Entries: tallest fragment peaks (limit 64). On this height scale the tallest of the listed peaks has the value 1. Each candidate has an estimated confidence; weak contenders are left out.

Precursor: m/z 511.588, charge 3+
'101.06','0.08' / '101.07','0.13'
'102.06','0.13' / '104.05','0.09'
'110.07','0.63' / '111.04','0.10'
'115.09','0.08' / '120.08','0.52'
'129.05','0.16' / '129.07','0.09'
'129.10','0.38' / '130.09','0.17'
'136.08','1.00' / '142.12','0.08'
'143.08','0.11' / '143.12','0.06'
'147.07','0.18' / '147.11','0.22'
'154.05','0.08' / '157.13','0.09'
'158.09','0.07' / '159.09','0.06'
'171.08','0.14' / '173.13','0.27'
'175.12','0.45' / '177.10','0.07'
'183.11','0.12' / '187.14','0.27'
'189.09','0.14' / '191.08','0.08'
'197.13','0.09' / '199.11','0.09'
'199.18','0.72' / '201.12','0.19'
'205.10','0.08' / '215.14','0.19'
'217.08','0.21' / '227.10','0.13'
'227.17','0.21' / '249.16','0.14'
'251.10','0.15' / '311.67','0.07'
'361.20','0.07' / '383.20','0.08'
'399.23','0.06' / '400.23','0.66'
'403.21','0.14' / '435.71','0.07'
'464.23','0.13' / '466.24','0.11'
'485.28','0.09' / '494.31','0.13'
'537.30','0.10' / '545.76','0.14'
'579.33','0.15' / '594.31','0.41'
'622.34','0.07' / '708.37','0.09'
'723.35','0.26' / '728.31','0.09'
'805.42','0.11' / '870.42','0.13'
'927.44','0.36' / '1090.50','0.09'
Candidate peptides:
#1 ILTDYGFEGHPQR - confident
Modifications: none; Elemental formula: C69H101N19O21; Monoisotopic mass: 1531.7419 Da; Matched intensity: 61%; Protein match: NADH dehydrogenase [ubiquinone] iron-sulfur protein 3, mitochondrial (ND-30, Q9VZU4); Residues: 189-201; Taxon: Drosophila melanogaster; Neutral mass: 1531.742 Da; Order taken from the database: T3-D4, G9-H10, P11-Q12
Annotated peaks:
136.08 imm Y
199.18 a2
400.23 y3
110.07 imm H
120.08 imm F
175.12 y1
594.31 y5
927.44 y8
187.14 int. LT-CO
723.35 y6
217.08 int. TD
227.17 b2
215.14 int. LT
189.09 int. TD-CO
545.76 y9++
870.42 y7
102.06 imm E
101.07 imm Q
464.23 y8++
1090.50 y9
197.13 int. LT-H2O
383.20 y3-NH3
205.10 int. GF
158.09 y1-NH3
177.10 int. GF-CO
435.71 y7++

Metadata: In terms of species, the sample is from Drosophila melanogaster. The proteins underwent trypsin digestion. Data were collected with HCD fragmentation on Q Exactive.